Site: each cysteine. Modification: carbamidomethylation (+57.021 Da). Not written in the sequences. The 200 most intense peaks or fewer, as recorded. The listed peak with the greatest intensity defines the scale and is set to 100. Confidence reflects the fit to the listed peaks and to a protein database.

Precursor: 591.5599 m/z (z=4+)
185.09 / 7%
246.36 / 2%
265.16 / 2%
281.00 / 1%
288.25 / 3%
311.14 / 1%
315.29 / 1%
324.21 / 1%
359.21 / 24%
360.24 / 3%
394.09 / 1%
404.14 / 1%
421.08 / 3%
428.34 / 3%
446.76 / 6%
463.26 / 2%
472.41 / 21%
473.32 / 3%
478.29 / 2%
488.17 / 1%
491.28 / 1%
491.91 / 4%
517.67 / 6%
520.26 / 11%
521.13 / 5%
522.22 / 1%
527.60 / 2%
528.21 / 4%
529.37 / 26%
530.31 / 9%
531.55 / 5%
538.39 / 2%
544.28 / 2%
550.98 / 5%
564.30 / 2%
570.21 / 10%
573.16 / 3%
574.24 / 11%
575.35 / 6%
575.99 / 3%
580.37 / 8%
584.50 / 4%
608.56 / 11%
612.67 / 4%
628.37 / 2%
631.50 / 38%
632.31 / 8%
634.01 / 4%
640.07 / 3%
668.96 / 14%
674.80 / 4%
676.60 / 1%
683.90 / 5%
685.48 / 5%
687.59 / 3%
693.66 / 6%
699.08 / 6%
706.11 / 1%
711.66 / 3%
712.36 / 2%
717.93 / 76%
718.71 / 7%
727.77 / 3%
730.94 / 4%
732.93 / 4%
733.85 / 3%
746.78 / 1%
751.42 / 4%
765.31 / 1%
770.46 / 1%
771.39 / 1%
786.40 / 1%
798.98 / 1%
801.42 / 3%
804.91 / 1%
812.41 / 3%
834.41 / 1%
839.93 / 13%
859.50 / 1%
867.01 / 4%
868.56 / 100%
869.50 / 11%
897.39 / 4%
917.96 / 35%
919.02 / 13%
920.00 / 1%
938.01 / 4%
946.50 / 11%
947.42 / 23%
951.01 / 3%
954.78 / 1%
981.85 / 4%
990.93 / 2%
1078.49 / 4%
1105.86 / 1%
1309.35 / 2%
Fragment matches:
288.25 → y_2 +LR
359.21 → y_3 +A
472.41 → y_4 +L
529.37 → y_5 +G
685.48 → y_7 +GV
732.93 → y_13++
717.93 → y_19+++
839.93 → b_14++
868.56 → b_15++ +G
917.96 → b_16++ +V
946.50 → b_17++ +G
631.50 → b_17+++
185.09 → a_2
668.96 → y_18-H2O+++ or b_18+++
360.24 → y_3 iso1
473.32 → y_4 iso1
530.31 → y_5 iso1
Sequence: LVESHGFEDYMKELGVGLALR
Conf.: 99%
Chemical formula: C106H167N27O32S
Matched intensity: 57%
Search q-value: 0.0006
Taxon: Rattus norvegicus
Precursor neutral mass: 2362.210 Da
Order not shown by the fragments: L1-V2, E3-E8, D9-L14, L20-R21

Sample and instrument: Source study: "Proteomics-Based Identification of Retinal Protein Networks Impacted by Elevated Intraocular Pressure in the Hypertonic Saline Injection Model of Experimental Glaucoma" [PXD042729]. Biological source: Rattus norvegicus. Sample conditions: strain: Brown Norway; material: retina. Proteolysis: trypsin. The data come from LTQ Orbitrap Velos. The fragment scans are low resolution (about ±0.5 m/z).